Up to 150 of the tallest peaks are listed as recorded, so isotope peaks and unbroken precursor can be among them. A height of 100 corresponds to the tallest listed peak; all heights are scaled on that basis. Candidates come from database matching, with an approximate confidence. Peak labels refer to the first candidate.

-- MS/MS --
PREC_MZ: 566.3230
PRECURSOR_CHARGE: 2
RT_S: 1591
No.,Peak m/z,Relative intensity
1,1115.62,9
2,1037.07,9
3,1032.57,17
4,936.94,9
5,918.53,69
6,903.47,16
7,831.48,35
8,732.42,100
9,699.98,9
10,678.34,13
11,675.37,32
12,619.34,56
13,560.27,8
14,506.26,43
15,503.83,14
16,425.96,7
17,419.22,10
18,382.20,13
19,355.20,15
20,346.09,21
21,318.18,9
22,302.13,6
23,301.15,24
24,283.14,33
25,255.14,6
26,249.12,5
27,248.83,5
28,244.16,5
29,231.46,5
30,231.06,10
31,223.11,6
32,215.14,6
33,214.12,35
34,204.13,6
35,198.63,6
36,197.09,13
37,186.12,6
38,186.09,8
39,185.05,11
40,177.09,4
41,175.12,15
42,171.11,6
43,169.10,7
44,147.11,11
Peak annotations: 147.11 = y1, 318.18 = y3, 419.22 = y4, 506.26 = y5, 619.34 = y6, 732.42 = y7, 831.48 = y8, 918.53 = y9, 1032.57 = y10, 214.12 = b2, 301.15 = b3, 197.09 = b2-17, 283.14 = b3-18, 382.20 = b4-18, 186.12 = a2
Possible identities:
1) VNSVIISTGNK - secure
Elemental formula: C48H86N14O17; Precursor error: +1.7 ppm; Intensity explained: 63%; Bonds covered: 9 of 10; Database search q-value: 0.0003; From protein: CBS domain-containing protein CBSCBSPB3 (CBSCBSPB3, Q9LF97); Position in protein: 262-272; Organism: Arabidopsis thaliana

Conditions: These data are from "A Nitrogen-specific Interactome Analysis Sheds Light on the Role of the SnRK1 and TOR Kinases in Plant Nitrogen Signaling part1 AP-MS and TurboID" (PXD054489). organism=Arabidopsis thaliana. AP-MS: IgG magnetic bead purification of GSrhino baits, on-bead Trypsin/Lys-C digest. PL-MS: TurboID biotinylation, streptavidin enrichment under denaturing conditions, on-bead digest plus acid elution. Nano-LC on 50 cm µPAC C18 column, Q Exactive DDA top5, positive mode. Recorded for this sample: strain: PSB-D cell culture; material: cell suspension culture cells. Proteolysis: trypsin. Spectra were acquired on Q Exactive.